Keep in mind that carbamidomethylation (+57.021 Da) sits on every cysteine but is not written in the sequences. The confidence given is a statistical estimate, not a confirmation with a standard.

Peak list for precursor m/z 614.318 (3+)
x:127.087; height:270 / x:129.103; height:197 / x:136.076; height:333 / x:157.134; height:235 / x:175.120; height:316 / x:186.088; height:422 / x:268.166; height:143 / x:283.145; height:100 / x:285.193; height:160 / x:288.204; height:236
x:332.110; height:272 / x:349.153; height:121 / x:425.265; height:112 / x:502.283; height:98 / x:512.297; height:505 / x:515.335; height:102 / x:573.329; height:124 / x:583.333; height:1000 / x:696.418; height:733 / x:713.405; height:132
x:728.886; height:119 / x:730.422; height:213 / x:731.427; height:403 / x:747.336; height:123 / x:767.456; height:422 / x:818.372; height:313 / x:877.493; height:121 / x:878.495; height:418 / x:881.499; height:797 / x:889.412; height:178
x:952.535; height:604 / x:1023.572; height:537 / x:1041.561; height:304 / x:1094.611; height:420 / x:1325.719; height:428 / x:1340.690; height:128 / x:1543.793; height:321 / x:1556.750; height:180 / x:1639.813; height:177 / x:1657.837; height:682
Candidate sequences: {"LK[Carbamyl]SEDMAAANALASHLR": "weak, 55%", "[Carbamyl]-LKSEDMAAANALASHLR": "very weak, 35%", "another sequence or form": "very weak, 10%"}
Protein match: Cysteine--tRNA ligase (cysS, A0A421ILF2) | Protein's organism: Enterobacter cloacae
Peak labels under the best match: y5 (583.333); y8 (881.499); y6 (696.418); y9 (952.535); y10 (1023.572); y4 (512.297); AN internal (186.088); y7 (767.456); y11 (1094.611); y1 (175.120); b7 (818.372); SED internal (332.110); y2 (288.204); y15 (1556.750); b8 (889.412); b2 (285.193); b2-17 (268.166); y13 (1340.690); b6 (747.336); y3 (425.265)

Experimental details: The sample was sourced from Enterobacter cloacae. Sample conditions: strain: ATCC 23355; material: cell lysate; extract: streptavidin enrichment of click-labelled proteins. Enzyme used for proteolysis: trypsin. The data come from Q Exactive Plus. Fragment m/z values are singly charged equivalents where a charge could be assigned, and as recorded otherwise.